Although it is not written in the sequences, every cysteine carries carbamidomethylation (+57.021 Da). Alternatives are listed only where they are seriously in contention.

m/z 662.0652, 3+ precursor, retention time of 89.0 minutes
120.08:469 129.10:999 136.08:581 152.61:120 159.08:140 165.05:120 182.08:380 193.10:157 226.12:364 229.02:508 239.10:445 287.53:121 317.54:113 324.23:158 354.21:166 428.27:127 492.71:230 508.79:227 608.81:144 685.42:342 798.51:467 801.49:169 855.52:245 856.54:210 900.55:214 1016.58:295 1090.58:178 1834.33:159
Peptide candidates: unknown
Measured neutral mass: 1983.174 Da

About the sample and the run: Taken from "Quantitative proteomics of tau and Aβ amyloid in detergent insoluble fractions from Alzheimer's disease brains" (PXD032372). The sample analysed here came from Homo sapiens. Recorded for this sample: material: frontal cortex; clinical group: Alzheimer's disease. Digestion protease: Lys-N. Spectra were recorded on Orbitrap Eclipse using HCD fragmentation.